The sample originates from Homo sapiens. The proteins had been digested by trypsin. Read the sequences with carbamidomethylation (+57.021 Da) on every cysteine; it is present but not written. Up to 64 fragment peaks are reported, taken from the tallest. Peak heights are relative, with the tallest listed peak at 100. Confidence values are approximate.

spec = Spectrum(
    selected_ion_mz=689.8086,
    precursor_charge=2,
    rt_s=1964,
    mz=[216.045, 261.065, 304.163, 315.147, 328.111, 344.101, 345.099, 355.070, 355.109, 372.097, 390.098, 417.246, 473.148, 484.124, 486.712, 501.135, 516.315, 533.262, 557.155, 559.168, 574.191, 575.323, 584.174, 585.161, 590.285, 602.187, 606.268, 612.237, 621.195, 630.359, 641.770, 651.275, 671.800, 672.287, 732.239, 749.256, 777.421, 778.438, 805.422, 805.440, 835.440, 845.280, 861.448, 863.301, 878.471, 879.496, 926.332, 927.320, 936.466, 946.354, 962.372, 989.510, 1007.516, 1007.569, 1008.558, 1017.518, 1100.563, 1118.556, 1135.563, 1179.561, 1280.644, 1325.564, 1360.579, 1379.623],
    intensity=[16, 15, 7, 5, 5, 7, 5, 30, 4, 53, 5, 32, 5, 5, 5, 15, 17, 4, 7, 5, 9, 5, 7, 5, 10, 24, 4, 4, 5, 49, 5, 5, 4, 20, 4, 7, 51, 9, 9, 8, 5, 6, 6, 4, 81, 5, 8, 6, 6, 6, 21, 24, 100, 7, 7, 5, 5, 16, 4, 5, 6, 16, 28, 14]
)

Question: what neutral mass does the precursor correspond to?
1377.603 Da, found by subtracting 1.00728 from the m/z and multiplying the difference by 2.

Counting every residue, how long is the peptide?
Number of residues: 10.

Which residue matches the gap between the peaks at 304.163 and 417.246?
The gap equals 113.083 and corresponds to leucine or isoleucine (L/I), which has a residue mass of 113.084.

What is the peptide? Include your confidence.
Y[Phospho]QETFNVIER [99%]

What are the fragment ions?
216.045 a_1, 304.163 y_2, 344.101 a_2, 355.070 b_2-NH3, 372.097 b_2, 417.246 y_3, 473.148 a_3, 501.135 b_3, 516.315 y_4, 574.191 a_4, 584.174 b_4-H2O, 585.161 b_4-NH3, 602.187 b_4, 630.359 y_5, 732.239 b_5-NH3, 749.256 b_5, 777.421 y_6, 845.280 b_6-H2O, 861.448 y_7-NH3, 863.301 b_6, 878.471 y_7, 962.372 b_7, 989.510 y_8-H2O, 1007.516 y_8, 1118.556 y_9-NH3, 1135.563 y_9

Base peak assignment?
The signal at m/z 1007.516 is annotated y_8: the last 8 residues (ETFNVIER), charge 1+.

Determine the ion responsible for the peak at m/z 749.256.
The signal at m/z 749.256 is annotated b_5: the first 5 residues (YQETF), charge 1+.

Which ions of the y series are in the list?
y2, y3, y4, y5, y6, y7, y8 and y9.

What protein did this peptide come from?
Delta(3,5)-Delta(2,4)-dienoyl-CoA isomerase, mitochondrial (ECH1, Q13011), residues 149 to 158.